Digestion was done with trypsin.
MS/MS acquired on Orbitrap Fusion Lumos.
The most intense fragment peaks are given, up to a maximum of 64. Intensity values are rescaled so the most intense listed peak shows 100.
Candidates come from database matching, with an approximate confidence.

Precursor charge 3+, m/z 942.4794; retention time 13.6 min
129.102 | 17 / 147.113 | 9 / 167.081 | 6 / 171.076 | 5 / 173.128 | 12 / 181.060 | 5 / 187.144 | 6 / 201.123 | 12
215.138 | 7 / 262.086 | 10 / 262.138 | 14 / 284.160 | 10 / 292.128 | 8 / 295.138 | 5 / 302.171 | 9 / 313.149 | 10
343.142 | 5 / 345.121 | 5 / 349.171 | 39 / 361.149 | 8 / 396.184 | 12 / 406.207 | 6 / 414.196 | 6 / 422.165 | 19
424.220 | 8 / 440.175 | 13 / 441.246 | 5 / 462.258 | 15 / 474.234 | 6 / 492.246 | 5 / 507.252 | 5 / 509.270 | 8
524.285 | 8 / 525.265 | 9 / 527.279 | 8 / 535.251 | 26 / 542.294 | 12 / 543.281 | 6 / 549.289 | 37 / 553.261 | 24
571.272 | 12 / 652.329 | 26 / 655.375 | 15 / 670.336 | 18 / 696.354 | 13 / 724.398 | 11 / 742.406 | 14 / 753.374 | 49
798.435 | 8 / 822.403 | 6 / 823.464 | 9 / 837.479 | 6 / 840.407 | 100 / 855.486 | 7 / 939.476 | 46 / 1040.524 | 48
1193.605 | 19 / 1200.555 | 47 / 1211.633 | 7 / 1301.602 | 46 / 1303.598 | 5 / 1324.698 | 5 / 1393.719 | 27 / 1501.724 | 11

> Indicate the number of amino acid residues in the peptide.
27 amino acid residues.

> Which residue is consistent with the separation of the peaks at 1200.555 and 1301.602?
The residue matching the gap of 101.047 is threonine (T), residue mass 101.048.

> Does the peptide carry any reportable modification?
Yes, it carries carbamidomethylation on C17.

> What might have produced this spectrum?
ESGPSLVKPSQTLSLTC(cam)TVSGFSLSDK, 99%

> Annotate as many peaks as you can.
mz,ion
129.102,y1-H2O
147.113,y1
173.128,int SL-CO
187.144,int TL-CO
201.123,int SL
215.138,int TL
262.086,int TC(cam)
262.138,y2
284.160,int TLS-H2O
292.128,int SGF
295.138,int PSQ-H2O
302.171,int TLS
313.149,int PSQ
349.171,y3
414.196,int PSQT
440.175,b5-H2O
441.246,int KPSQ
462.258,y4
527.279,int PSQTL
549.289,y5
553.261,b6-H2O
571.272,b6
652.329,b7-H2O
670.336,b7
696.354,y6
753.374,y7
798.435,b8
822.403,y8-H2O
840.407,y8
939.476,y9
1040.524,y10
1193.605,b12-H2O
1200.555,y11
1211.633,b12
1301.602,y12
1324.698,b13
1393.719,b14-H2O
1501.724,y14

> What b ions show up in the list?
b6, b7, b8, b12 and b13.

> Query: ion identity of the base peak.
The m/z 840.407 peak is y8, meaning the last 8 residues (SGFSLSDK), charge 1+.